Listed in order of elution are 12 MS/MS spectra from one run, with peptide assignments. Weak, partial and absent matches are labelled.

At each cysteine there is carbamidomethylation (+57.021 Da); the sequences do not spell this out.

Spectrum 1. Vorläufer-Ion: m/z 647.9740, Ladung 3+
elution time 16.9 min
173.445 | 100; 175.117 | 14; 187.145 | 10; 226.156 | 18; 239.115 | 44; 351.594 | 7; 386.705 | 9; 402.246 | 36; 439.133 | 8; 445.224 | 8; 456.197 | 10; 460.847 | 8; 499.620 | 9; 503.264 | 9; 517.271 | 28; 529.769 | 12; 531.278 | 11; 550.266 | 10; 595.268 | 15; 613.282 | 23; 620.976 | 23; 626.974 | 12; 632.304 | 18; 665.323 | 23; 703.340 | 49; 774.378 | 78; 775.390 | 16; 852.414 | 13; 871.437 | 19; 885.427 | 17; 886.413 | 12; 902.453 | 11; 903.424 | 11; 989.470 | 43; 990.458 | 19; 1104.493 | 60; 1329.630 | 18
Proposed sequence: HTLM(+15.99)NPKDSQAADDQVR (prob. 0.99)
Precursor mass error: -0.4 ppm | Explained intensity: 58% | Measured neutral mass: 1940.900 Da
Marked peaks:
y1: 175.117
y3: 402.246
y4: 517.271
y5: 632.304
y6: 703.340
y7: 774.378
y9: 989.470
y10: 1104.493
y12: 1329.630
y12++: 665.323
y15++: 852.414
b2: 239.115
b5: 613.282
b5-H2O: 595.268
int(PK): 226.156

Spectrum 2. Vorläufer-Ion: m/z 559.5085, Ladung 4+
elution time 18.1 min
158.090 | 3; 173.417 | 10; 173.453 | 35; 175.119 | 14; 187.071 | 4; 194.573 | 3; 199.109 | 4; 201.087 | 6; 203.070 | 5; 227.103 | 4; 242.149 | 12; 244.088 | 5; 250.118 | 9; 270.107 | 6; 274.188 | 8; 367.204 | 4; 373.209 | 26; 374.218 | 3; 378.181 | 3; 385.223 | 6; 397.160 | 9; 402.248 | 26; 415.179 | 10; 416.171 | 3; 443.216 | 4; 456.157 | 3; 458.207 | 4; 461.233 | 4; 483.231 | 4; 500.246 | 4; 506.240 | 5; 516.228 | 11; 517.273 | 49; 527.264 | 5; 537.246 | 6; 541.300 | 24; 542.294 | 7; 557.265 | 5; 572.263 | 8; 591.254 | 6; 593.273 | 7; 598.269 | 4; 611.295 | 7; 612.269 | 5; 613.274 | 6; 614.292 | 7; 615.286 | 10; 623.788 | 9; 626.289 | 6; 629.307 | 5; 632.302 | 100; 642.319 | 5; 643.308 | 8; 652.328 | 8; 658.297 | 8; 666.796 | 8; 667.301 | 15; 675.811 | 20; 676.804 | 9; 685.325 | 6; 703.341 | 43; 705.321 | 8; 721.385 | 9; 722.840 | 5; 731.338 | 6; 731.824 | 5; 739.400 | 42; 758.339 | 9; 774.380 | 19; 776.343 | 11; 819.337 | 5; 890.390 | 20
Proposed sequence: NYHTLM(+15.99)NP(+15.99)KDSQAADDQVR (prob. 0.70); alternatively other (prob. 0.30)
Measured neutral mass: 2234.005 Da
Marked peaks:
y1: 175.119
y2: 274.188
y3: 402.248
y4: 517.273
y5: 632.302
y6: 703.341
y7: 774.380
b3: 415.179
b4: 516.228
b5: 629.307
b6: 776.343
b7: 890.390
b10++: 623.788
b11++: 667.301
b12++: 731.338
y1-NH3: 158.090
y3-NH3: 385.223
y4-NH3: 500.246
y5-H2O: 614.292
y5-NH3: 615.286
y6-H2O: 685.325
y8-NH3++: 443.216
b3-H2O: 397.160
b5-H2O: 611.295
b6-H2O: 758.339
b9-H2O++: 557.265
b11-H2O++: 658.297
a2: 250.118
int(AD): 187.071
int(P(+15.99)K): 242.149
int(P(+15.99)KDSQA): 643.308

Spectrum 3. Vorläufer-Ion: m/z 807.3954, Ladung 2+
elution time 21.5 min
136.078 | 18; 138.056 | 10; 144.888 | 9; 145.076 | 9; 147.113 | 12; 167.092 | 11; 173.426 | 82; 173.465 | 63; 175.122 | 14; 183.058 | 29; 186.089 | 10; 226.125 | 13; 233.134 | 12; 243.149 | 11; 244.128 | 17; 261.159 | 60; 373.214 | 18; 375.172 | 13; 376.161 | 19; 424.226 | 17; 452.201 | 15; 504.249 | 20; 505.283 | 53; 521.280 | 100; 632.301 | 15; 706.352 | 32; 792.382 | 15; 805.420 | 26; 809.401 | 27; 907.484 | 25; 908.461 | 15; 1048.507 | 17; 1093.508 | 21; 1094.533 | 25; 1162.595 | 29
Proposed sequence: WAGHNSGVVGQP(+15.99)FNK (prob. 0.40); alternatively other (prob. 0.60)
Measured neutral mass: 1612.776 Da
Marked peaks:
y1: 147.113
y2: 261.159
y4: 521.280
y6: 706.352
y7: 805.420
y11: 1162.595
b4: 452.201
b11: 1093.508
y2-NH3: 244.128
y4-NH3: 504.249
y5-NH3: 632.301

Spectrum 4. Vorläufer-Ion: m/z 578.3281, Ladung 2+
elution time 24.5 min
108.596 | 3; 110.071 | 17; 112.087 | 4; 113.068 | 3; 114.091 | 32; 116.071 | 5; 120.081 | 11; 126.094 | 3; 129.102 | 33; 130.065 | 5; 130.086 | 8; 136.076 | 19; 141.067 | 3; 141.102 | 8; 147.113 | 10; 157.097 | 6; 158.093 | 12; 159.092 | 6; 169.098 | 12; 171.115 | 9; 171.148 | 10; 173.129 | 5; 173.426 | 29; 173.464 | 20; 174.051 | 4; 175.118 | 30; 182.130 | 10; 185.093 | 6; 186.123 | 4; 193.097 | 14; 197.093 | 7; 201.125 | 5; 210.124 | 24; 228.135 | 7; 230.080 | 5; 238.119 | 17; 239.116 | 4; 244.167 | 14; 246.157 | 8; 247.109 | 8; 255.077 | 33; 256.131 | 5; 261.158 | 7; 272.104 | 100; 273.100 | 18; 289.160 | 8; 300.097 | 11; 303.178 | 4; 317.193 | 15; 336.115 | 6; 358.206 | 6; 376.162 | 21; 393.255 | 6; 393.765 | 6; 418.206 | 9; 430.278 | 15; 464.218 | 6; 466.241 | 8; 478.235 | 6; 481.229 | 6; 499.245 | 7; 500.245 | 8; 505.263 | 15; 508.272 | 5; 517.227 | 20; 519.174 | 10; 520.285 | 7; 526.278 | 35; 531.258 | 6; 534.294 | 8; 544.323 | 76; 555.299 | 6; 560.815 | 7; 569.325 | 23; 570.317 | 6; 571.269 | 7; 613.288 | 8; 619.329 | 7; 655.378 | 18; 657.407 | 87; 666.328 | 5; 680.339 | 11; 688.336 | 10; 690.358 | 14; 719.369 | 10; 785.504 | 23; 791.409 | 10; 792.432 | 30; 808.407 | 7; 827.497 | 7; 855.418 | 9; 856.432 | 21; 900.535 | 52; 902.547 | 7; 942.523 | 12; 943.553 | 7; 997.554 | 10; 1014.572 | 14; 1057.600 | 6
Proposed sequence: no confident match
Measured neutral mass: 1154.642 Da

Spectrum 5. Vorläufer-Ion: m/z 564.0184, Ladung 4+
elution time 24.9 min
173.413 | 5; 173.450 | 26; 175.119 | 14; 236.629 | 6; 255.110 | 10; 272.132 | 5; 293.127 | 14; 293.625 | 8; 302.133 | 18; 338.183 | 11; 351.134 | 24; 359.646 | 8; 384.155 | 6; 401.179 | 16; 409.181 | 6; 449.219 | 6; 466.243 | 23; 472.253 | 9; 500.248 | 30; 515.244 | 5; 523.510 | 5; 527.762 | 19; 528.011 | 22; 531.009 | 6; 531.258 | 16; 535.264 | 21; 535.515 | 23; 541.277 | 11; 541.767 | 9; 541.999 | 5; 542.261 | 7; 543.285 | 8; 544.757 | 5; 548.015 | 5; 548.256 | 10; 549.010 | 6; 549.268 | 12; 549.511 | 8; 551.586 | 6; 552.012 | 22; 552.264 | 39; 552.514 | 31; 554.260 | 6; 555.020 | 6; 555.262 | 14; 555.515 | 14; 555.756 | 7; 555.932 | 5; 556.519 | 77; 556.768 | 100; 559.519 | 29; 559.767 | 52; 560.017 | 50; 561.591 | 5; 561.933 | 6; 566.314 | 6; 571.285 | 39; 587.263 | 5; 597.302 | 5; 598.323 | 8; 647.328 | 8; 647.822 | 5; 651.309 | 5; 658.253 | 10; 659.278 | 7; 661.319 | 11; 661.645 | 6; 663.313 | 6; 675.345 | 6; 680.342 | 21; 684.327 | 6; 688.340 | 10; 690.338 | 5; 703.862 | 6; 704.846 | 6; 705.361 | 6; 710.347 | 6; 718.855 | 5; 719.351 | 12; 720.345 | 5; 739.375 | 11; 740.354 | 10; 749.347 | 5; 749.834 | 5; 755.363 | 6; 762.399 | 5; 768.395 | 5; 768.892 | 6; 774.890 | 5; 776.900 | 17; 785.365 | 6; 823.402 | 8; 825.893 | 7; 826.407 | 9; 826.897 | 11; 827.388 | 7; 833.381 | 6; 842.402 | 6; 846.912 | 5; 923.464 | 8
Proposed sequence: unknown
Measured neutral mass: 2252.044 Da

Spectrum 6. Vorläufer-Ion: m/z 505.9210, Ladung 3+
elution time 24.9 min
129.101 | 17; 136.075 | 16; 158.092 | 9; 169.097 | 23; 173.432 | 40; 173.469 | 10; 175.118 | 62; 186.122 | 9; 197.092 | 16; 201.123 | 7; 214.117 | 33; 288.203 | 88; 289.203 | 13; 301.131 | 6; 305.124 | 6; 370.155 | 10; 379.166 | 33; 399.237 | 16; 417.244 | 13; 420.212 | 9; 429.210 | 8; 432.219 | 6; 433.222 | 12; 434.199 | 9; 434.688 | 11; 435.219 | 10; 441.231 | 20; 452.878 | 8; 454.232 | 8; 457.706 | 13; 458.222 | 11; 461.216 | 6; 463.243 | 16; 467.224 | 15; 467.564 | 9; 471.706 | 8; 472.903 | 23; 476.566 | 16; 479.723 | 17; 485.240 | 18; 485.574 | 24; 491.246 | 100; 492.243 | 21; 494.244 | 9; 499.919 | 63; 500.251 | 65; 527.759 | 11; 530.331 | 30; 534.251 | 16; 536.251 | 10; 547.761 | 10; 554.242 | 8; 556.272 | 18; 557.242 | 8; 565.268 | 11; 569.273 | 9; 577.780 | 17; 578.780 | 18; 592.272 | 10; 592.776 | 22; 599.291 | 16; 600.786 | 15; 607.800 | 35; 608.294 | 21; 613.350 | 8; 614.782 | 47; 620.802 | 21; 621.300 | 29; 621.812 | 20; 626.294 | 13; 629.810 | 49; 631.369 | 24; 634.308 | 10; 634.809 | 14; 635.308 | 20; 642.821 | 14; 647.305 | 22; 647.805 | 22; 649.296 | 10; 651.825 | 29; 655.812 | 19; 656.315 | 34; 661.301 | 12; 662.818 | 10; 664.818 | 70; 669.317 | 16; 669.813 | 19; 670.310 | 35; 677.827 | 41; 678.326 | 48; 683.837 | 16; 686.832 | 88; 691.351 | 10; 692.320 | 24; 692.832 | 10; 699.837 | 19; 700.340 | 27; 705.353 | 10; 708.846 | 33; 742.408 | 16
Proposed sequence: VNFTEKQTLEIR + a calcium ion in place of two protons (+37.947 Da) (site open) (prob. 0.90)
Measured neutral mass: 1514.741 Da
Marked peaks:
y1: 175.118
y2: 288.203
y3: 417.244
y4: 530.331
y5: 631.369
y8++: 527.759
y10++: 651.825
y11++: 708.846
b2: 214.117
b6++: 379.166
b10++: 614.782
y1-NH3: 158.092
y3-H2O: 399.237
y6-NH3: 742.408
y9-H2O++: 569.273
y10-H2O++: 642.821
y11-H2O++: 699.837
y11-NH3++: 700.340
b2-NH3: 197.092
b6-H2O++: 370.155
b11-NH3++: 662.818
a2: 186.122
p-H2O+++: 499.919
p-NH3+++: 500.251

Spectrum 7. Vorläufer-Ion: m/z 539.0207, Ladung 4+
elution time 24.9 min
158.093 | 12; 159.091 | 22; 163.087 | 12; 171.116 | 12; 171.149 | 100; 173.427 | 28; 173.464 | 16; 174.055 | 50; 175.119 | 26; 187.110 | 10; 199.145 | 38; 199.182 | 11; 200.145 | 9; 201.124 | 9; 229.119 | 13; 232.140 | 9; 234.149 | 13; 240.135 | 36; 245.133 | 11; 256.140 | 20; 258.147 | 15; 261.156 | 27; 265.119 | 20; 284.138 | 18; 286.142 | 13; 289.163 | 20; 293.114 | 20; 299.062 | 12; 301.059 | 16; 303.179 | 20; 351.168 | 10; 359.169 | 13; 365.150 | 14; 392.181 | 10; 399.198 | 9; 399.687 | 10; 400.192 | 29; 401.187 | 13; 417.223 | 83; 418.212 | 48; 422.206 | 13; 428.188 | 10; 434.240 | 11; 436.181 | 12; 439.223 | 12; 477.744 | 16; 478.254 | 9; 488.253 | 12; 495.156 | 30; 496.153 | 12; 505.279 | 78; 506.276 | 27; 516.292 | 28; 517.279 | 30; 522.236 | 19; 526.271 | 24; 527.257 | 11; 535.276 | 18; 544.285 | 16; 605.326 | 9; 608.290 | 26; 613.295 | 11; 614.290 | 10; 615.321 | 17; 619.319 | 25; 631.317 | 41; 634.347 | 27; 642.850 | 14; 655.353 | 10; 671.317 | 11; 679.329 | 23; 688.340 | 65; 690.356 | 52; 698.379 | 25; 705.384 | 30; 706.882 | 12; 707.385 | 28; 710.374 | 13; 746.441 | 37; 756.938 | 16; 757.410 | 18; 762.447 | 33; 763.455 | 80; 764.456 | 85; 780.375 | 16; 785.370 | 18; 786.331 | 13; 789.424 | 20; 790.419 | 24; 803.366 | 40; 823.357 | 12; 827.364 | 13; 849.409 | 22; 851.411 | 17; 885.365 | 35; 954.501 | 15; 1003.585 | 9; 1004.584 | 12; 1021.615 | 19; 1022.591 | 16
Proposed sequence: TPKKEDPASPWLGDN(+0.98)VNAGR (prob. 0.80); alternatively TPKKEDPASPWLGDNVN(+0.98)AGR (prob. 0.15)
The site of the modification is ambiguous.
Measured neutral mass: 2152.054 Da
Marked peaks (top candidate):
y1: 175.119
y2: 232.140
y3: 303.179
y4: 417.223
y5: 516.292
y6: 631.317
y8: 803.366
y13++: 679.329
y15++: 785.370
b8++: 434.240
b9: 954.501
b9++: 477.744
b10++: 526.271
b11++: 619.319
y1-NH3: 158.093
y4-NH3: 400.192
y6-NH3: 614.290
y8-NH3: 786.331
b10-H2O++: 517.279
a2: 171.116
int(LGD): 286.142
imm(W): 159.091

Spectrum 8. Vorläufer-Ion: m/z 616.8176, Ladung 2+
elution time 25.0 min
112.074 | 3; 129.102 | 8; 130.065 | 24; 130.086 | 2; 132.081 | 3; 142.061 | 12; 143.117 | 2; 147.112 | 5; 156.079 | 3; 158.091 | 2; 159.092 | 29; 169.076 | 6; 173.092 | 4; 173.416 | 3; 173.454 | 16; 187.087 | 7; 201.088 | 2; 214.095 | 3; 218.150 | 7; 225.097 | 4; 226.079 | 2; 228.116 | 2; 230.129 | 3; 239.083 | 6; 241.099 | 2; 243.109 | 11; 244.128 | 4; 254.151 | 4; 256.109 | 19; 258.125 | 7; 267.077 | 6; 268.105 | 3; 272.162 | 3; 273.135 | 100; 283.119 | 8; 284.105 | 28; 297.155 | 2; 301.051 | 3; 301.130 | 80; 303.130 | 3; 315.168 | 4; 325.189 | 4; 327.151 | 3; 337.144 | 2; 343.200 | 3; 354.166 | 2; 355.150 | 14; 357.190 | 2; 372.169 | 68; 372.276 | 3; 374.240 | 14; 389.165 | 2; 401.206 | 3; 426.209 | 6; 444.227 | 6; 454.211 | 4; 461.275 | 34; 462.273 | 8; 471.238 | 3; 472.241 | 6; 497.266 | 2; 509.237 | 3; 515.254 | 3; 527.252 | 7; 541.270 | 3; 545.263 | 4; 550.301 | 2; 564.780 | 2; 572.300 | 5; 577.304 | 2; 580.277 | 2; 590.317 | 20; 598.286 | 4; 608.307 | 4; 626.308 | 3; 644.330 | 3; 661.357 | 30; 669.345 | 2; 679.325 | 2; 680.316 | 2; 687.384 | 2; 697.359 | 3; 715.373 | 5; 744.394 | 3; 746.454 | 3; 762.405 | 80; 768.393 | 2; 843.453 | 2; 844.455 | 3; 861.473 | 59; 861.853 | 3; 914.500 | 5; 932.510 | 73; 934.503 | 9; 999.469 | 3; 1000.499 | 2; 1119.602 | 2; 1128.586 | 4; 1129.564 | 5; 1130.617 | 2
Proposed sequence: NWAVTAESK(+27.99)AK (prob. 0.90)
Precursor mass error: +0.8 ppm | Explained intensity: 71% | Measured neutral mass: 1231.621 Da
Marked peaks:
y1: 147.112
y2: 218.150
y3: 374.240
y4: 461.275
y5: 590.317
y6: 661.357
y7: 762.405
y8: 861.473
y9: 932.510
b2: 301.130
b3: 372.169
b4: 471.238
y1-H2O: 129.102
y1-NH3: 130.086
y5-H2O: 572.300
y6-NH3: 644.330
y7-H2O: 744.394
y8-H2O: 843.453
y8-NH3: 844.455
y9-H2O: 914.500
b2-H2O: 283.119
b2-NH3: 284.105
b4-NH3: 454.211
a2: 273.135
p-NH3++: 608.307
int(TA): 173.092
int(AE): 201.088
int(WA-CO): 230.129
int(AVT-H2O): 254.151
int(WA): 258.125
int(AVT): 272.162
int(SK(+27.99)A-H2O): 297.155
int(SK(+27.99)A): 315.168
int(AVTA): 343.200
int(VTAE): 401.206
imm(W): 159.092

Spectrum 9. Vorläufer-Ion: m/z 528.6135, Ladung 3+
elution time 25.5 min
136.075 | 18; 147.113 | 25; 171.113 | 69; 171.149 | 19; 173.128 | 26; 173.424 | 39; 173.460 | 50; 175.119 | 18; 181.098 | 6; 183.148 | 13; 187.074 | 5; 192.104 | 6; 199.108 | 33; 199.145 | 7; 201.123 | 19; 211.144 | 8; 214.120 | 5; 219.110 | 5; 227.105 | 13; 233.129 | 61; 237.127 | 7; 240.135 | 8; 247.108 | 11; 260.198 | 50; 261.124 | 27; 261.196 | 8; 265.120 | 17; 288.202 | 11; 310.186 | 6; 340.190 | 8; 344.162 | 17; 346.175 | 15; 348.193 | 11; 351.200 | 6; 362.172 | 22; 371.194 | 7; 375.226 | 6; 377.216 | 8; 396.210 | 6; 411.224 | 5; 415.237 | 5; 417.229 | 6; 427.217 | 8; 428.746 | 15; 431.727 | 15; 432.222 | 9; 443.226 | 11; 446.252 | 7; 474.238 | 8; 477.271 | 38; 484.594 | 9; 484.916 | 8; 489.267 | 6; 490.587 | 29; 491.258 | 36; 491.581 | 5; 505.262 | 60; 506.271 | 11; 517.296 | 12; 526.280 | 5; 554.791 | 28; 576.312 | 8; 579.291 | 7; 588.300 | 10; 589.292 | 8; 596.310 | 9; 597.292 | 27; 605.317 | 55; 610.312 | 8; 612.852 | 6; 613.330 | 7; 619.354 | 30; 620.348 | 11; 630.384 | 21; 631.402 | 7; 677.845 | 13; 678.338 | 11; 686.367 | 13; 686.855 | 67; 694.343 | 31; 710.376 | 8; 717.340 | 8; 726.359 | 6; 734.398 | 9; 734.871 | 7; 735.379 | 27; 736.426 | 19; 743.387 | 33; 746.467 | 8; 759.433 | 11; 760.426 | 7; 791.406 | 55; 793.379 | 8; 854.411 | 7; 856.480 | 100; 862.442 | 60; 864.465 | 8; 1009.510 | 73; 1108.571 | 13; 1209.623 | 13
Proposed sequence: IPYTVFAGDKNTTR with an M+1 precursor (prob. 0.99)
Explained intensity: 40% | Measured neutral mass: 1582.819 Da (M+1 peak)
Marked peaks:
y1: 175.119
y3: 377.216
y4: 491.258
y5: 619.354
y5++: 310.186
y7: 791.406
y7++: 396.210
y8: 862.442
y8++: 431.727
y9: 1009.510
y9++: 505.262
y10: 1108.571
y10++: 554.791
y11: 1209.623
y11++: 605.317
y12++: 686.855
y13++: 735.379
y13+++: 490.587
b2: 211.144
y4-NH3: 474.238
y4-H2O++: 237.127
y6-NH3: 717.340
y11-H2O++: 596.310
y12-H2O++: 677.845
y12-NH3++: 678.338
y13-H2O++: 726.359
a2: 183.148
int(PYT-H2O): 344.162
int(TVF): 348.193
int(PYT): 362.172
imm(Y): 136.075

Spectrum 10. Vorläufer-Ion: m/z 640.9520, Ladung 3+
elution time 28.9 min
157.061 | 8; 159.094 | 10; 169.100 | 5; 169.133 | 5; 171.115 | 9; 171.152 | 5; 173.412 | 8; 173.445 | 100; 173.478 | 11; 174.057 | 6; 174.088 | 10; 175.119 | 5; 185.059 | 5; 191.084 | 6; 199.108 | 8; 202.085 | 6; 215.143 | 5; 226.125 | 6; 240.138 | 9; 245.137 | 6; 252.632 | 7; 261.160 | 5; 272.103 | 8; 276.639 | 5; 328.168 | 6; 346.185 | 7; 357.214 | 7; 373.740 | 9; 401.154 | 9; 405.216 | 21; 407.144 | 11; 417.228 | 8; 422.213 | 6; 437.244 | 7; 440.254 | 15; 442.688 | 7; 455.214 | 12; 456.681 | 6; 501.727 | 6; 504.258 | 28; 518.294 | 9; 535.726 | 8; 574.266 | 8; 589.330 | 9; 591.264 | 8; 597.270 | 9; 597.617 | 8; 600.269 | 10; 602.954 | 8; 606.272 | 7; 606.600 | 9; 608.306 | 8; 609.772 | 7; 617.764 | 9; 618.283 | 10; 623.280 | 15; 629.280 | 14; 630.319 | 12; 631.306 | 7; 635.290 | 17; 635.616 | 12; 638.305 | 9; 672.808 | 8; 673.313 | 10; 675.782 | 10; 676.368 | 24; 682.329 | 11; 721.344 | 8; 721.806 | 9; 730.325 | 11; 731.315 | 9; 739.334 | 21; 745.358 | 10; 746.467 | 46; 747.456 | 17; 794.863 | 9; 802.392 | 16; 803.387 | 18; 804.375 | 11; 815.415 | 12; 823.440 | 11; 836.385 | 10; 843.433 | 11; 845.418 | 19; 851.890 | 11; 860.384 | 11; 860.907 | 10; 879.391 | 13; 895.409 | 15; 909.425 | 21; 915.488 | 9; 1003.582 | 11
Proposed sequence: NSNKDSEVWFSAIGSGGK, carrying a calcium ion in place of two protons (+37.947 Da) at an undetermined site (prob. 0.40); alternatively other (prob. 0.60)
Measured neutral mass: 1919.834 Da
Marked peaks:
y3: 261.160
y5: 405.216
y6: 518.294
y7: 589.330
y8: 676.368
y9: 823.440
y14++: 739.334
y15++: 803.387
y16++: 860.384
b2: 202.085
b7++: 407.144
b8++: 456.681
y14-H2O++: 730.325
y15-NH3++: 794.863
y16-NH3++: 851.890
y17-NH3++: 895.409
b2-NH3: 185.059
a2: 174.088
p-NH3+++: 635.290
imm(W): 159.094

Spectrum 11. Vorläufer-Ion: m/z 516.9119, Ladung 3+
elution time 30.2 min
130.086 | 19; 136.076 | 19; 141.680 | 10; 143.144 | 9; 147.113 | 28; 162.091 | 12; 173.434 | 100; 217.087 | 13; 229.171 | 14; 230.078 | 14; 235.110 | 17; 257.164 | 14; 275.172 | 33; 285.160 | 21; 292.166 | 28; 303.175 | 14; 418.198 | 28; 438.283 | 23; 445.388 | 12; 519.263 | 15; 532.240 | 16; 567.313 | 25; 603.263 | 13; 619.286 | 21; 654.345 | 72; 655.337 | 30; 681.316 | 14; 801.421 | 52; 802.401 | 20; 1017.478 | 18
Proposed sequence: (+42.01)-LFDNSEFSEYKK (prob. 0.90)
Precursor mass error: -0.3 ppm | Explained intensity: 56% | Measured neutral mass: 1547.714 Da
Marked peaks:
y1: 147.113
y4: 567.313
y5: 654.345
y6: 801.421
y8: 1017.478
b2: 303.175
b3: 418.198
b4: 532.240
y1-NH3: 130.086
b2-H2O: 285.160
a2: 275.172
int(DN): 230.078
int(FS): 235.110
int(YK): 292.166
imm(Y): 136.076

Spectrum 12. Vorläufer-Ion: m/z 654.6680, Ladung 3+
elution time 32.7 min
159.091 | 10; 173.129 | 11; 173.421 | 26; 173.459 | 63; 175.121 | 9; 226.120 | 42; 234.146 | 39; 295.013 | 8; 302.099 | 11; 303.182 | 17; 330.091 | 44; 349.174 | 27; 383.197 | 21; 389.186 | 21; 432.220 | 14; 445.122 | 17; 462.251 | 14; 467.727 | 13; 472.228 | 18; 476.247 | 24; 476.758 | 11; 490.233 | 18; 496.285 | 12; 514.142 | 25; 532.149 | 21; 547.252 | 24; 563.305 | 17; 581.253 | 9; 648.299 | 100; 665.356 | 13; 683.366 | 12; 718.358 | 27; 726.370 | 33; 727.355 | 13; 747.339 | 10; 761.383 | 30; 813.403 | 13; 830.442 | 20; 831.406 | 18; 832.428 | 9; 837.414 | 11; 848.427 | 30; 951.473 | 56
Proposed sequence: QTIGLSTFYPQYTIN(+0.98)SK (prob. 0.90)
Precursor mass error: +2.0 ppm | Explained intensity: 34% | Measured neutral mass: 1960.982 Da
Marked peaks:
y2: 234.146
y3: 349.174
y4: 462.251
y5: 563.305
y6: 726.370
y8: 951.473
y8++: 476.247
y7-NH3: 837.414
y8-NH3++: 467.727
b4-NH3: 383.197
b5-NH3: 496.285
b7-H2O: 683.366
b8-H2O: 830.442
int(YPQ): 389.186
int(PQYT): 490.233

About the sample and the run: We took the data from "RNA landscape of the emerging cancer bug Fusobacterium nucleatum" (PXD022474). The sample was prepared from Fusobacterium nucleatum subsp. nucleatum ATCC 23726. The sample: strain: ATCC 23726. The peptides result from digestion with trypsin. Spectra were recorded on Orbitrap Fusion using HCD fragmentation.